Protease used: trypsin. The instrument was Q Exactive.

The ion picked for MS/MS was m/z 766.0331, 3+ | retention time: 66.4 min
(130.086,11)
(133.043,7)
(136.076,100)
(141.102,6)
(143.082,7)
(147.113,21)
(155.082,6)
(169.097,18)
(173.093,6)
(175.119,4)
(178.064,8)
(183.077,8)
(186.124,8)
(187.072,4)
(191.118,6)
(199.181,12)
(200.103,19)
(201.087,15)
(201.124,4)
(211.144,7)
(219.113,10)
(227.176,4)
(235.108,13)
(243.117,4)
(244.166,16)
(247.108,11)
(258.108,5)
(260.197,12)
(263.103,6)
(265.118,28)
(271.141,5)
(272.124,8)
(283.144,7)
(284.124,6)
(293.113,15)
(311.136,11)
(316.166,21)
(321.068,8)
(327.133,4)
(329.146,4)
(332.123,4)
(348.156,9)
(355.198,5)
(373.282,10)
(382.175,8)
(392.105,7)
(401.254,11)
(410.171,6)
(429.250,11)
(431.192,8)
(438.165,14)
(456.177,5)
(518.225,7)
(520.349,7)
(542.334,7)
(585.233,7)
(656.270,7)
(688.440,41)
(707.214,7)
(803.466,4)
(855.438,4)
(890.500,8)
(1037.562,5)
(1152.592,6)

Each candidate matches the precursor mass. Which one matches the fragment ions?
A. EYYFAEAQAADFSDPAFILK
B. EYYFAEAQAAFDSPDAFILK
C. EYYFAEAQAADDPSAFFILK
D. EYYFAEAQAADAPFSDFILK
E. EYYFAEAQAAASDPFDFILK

A.

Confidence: confident
Fragment ions: {"130.086": "y1-NH3", "136.076": "imm. Y", "141.102": "internal PA-CO", "143.082": "internal AA", "147.113": "y1", "169.097": "internal PA", "173.093": "internal AE-CO", "183.077": "internal AE-H2O", "187.072": "internal AD", "191.118": "internal FA-CO", "199.181": "internal IL-CO", "200.103": "internal AQ", "201.087": "internal AE", "219.113": "internal FA", "227.176": "internal IL", "235.108": "internal FS", "258.108": "internal AAD", "260.197": "y2", "263.103": "internal DF", "265.118": "a2", "271.141": "internal AQA", "272.124": "internal AEA", "283.144": "internal YF-CO", "284.124": "internal DPA", "293.113": "b2", "311.136": "internal YF", "316.166": "internal PAF", "327.133": "internal YY", "329.146": "internal EAQ", "348.156": "internal FAE", "373.282": "y3", "382.175": "internal YFA", "429.250": "internal PAFI", "431.192": "internal DPAF", "438.165": "b3-H2O", "456.177": "b3", "520.349": "y4", "542.334": "internal PAFIL", "585.233": "b4-H2O", "656.270": "b5-H2O", "688.440": "y6", "803.466": "y7", "890.500": "y8", "1037.562": "y9", "1152.592": "y10"}